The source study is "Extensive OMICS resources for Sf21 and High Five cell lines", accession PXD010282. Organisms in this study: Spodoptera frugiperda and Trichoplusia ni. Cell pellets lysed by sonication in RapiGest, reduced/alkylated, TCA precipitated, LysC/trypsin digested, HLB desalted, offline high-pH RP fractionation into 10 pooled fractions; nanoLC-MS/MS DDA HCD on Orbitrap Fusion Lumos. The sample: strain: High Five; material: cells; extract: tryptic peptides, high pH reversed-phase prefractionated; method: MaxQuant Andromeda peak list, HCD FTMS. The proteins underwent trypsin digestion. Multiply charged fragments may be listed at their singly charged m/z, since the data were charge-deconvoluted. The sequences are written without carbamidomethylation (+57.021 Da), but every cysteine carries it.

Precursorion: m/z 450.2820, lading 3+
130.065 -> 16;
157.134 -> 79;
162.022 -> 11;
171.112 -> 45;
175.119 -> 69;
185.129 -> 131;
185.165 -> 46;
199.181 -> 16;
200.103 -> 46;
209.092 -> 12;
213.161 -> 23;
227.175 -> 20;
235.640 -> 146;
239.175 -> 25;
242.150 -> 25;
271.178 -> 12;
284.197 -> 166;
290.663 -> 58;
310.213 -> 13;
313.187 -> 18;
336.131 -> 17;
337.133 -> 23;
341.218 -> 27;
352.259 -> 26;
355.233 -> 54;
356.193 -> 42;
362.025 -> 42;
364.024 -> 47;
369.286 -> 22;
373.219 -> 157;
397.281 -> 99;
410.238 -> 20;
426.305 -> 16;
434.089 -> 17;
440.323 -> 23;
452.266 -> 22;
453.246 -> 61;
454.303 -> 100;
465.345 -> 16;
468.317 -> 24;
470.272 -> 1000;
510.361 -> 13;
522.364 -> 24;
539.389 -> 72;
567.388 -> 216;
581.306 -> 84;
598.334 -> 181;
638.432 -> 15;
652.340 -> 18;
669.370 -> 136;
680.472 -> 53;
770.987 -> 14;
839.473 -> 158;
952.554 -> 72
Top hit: LAVLLGLAQPPTR, 99%
Modified residues: none | Elemental formula: C62H109N17O16 | Monoisotopic mass: 1347.8238 Da | Share of listed intensity explained: 87% | Bonds covered: 10 of 12 | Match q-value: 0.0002
Peak assignments: 157.134 -> a2+; 171.112 -> int AV; 175.119 -> y1+; 185.129 -> b2+; 185.165 -> int VL-CO; 199.181 -> int LL-CO; 200.103 -> int AQ; 213.161 -> int VL; 227.175 -> int LL; 235.640 -> y4++; 242.150 -> int GLA; 284.197 -> b3+; 290.663 -> y5-H2O++; 313.187 -> int LAQ; 355.233 -> int LGLA; 356.193 -> y3-NH3+; 369.286 -> a4+; 373.219 -> y3+; 397.281 -> b4+; 410.238 -> int LAQP; 452.266 -> y4-H2O+; 453.246 -> y4-NH3+; 470.272 -> y4+; 510.361 -> b5+; 539.389 -> a6+; 567.388 -> b6+; 581.306 -> y5-NH3+; 598.334 -> y5+; 652.340 -> y6-NH3+; 669.370 -> y6+; 680.472 -> b7+; 839.473 -> y8+; 952.554 -> y9+